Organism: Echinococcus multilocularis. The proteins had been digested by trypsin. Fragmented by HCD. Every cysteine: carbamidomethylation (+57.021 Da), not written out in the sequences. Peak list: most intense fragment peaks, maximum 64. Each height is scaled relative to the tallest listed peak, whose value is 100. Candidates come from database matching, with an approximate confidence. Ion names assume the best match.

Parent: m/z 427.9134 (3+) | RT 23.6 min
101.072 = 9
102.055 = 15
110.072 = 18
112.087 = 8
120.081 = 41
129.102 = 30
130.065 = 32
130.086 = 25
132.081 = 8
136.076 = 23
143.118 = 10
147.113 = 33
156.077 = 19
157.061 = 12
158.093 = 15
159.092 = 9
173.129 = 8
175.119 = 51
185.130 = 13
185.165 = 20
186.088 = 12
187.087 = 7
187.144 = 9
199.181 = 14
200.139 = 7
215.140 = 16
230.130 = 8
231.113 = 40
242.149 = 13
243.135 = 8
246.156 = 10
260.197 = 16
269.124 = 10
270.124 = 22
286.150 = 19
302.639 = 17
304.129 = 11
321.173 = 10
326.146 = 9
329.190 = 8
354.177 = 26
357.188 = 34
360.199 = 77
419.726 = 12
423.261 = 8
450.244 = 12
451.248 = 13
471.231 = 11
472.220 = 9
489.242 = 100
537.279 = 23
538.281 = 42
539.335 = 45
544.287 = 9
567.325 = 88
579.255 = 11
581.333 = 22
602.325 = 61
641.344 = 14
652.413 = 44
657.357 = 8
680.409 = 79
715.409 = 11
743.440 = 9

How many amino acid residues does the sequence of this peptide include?
It has 11 residues.

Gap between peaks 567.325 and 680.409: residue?
The gap amounts to 113.084; the matching residue is leucine or isoleucine (L/I) at residue mass 113.084.

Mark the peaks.
175.119 y1; 360.199 y3; 489.242 y4; 602.325 y5; 715.409 y6; 286.150 b2; 357.188 b3; 567.325 b5; 680.409 b6; 158.093 y1-NH3; 471.231 y4-H2O; 472.220 y4-NH3; 269.124 b2-NH3; 102.055 a1; 329.190 a3; 652.413 a6; 186.088 int(GQ); 215.140 int(LE-CO); 243.135 int(LE); 101.072 imm. Q; 112.087 imm. R-NH3

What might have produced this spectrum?
ERAPLLLEGQR [99%]

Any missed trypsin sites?
Uncut after R2; total 1.

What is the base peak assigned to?
What appears at m/z 489.242 is y4, namely the last 4 residues (EGQR), charge 1+.

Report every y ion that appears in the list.
y1, y3, y4, y5 and y6.